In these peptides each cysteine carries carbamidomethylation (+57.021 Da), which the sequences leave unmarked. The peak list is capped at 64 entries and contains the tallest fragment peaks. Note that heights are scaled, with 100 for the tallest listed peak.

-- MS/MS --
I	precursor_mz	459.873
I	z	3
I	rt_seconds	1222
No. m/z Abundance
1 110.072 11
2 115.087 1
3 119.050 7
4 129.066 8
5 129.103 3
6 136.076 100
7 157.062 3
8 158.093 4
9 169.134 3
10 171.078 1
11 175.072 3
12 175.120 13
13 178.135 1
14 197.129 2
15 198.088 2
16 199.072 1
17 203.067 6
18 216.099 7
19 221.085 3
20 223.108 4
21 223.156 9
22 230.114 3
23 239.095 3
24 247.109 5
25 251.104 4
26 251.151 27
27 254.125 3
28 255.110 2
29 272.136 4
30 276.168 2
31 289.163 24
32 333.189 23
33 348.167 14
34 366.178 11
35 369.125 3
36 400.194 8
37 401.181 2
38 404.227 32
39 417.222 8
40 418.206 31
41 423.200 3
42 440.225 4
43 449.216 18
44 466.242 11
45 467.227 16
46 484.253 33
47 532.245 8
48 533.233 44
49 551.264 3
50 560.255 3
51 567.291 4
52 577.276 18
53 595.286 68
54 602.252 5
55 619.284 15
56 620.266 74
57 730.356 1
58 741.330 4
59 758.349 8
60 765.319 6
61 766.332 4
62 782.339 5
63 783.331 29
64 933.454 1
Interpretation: HLDTQYSDQ[+0.9840]NR [0.98]
Monoisotopic mass: 1376.5957 Da; Bonds covered: 9 of 10; Taxon: Homo sapiens; Observed mass: 1376.597 Da; Residues whose order the peaks leave open: H1-L2
Peak assignments:
H immonium 110.072
Y immonium 136.076
y1-NH3 158.093
internal-SD-CO 175.072
y1 175.120
internal-SD 203.067
internal-YS-CO 223.108
a2 223.156
internal-TQ 230.114
internal-YS 251.104
b2 251.151
y2-NH3 272.136
y2 289.163
b3-H2O 348.167
b3 366.178
y3-H2O 400.194
y3-NH3 401.181
y3 418.206
b4-H2O 449.216
b4 467.227
y4 533.233
a5 567.291
b5-H2O 577.276
b5 595.286
b10 2+ 602.252
y5 620.266
a6 730.356
b6-NH3 741.330
b6 758.349
y6-H2O 765.319
y6 783.331

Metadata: The sample was sourced from Homo sapiens. The digestion used trypsin. Dissociation method: HCD.